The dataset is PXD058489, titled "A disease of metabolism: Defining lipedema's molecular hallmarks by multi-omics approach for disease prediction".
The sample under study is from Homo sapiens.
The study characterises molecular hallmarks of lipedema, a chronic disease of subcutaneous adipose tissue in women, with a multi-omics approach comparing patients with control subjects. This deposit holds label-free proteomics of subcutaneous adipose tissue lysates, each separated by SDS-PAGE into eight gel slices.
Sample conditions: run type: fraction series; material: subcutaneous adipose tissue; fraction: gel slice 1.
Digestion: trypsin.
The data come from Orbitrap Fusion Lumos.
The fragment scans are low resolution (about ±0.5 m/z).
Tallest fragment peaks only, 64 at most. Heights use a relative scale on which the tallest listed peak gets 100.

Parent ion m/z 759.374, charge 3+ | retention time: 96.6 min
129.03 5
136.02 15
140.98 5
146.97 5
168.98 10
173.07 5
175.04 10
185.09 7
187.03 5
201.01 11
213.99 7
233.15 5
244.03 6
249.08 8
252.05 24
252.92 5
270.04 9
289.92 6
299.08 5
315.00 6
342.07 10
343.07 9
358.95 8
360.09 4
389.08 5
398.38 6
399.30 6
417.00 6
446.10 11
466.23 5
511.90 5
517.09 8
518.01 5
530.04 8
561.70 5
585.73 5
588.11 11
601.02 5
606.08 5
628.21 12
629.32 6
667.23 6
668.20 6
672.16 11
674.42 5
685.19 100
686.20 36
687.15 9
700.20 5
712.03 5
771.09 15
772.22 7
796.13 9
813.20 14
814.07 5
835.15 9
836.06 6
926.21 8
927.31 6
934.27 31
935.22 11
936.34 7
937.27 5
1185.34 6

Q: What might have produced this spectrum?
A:
#1 VPDGIM[+15.9949]AAYPATM[+15.9949]LQPAASPSR (confidence 0.99)

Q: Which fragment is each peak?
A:
136.02 imm(Y)
168.98 a2
175.04 y1
244.03 y2-H2O
342.07 y3-NH3
358.95 y3
446.10 y4
517.09 y5
588.11 y6
668.20 y7-NH3
672.16 a7 or y13++
685.19 y7
686.20 y7 M+1
700.20 b7
771.09 b8
772.22 b8 M+1
796.13 b15++ or y8-NH3
813.20 y8
814.07 y8 M+1
934.27 b9
935.22 b9 M+1
1185.34 b12-H2O

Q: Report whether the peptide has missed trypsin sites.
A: Zero missed sites.

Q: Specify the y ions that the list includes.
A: y1, y3, y4, y5, y6, y7 and y8.